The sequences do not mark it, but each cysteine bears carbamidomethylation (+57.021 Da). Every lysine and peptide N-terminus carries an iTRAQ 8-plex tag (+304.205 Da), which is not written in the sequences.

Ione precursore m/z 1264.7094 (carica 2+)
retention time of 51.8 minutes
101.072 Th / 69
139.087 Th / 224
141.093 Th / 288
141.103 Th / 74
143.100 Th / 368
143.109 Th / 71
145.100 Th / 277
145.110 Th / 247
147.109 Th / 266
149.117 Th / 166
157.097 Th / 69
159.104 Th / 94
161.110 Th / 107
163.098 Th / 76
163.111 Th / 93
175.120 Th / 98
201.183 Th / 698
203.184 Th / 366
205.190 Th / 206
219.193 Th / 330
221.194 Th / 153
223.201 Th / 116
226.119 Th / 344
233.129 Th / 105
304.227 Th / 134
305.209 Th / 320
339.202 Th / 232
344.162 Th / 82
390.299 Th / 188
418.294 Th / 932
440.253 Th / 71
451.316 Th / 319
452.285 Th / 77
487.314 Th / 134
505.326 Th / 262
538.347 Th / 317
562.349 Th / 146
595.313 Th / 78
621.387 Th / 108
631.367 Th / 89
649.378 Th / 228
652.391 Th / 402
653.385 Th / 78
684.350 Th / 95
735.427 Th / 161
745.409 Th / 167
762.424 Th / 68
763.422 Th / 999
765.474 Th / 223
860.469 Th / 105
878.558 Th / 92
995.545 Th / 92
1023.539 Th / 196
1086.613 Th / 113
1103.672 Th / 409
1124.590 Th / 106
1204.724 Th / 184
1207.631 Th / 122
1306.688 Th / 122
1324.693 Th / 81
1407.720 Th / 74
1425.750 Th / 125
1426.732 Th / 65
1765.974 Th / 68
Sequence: LSGSNPYTTVTPQIINSK (confident, 99%)
PTMs: only the fixed ones
Chemical formula: C98[13C]14H186N28[15N]2O35
Precursor error: -2.6 ppm
Matched intensity: 59%
Bond coverage: 15 of 17
Protein match: Alpha-actinin-4 (ACTN4, O43707)
Species: Homo sapiens
Neutral mass: 2527.404 Da
Residues whose order the peaks leave open: T9-V10, P12-Q13
Peak identities: 101.072 imm(Q); 226.119 internal PQ; 305.209 intact tag; 339.202 internal PQI; 390.299 a1; 418.294 b1; 451.316 y1; 452.285 internal PQII; 487.314 b2-H2O; 505.326 b2; 538.347 y2; 562.349 b3; 621.387 a4; 631.367 b4-H2O; 649.378 b4; 652.391 y3; 735.427 a5; 745.409 b5-H2O; 763.422 b5; 765.474 y4; 860.469 b6; 878.558 y5; 995.545 a7; 1023.539 b7; 1103.672 y7; 1124.590 b8; 1204.724 y8; 1207.631 b9-H2O; 1306.688 b10-H2O; 1324.693 b10; 1407.720 b11-H2O; 1425.750 b11; 1765.974 y13

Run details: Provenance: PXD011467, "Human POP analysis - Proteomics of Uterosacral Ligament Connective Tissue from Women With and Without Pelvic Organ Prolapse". The sample derives from Homo sapiens. Recorded for this sample: material: uterosacral ligament connective tissue. The proteins had been digested by trypsin. Spectra were acquired on Q Exactive.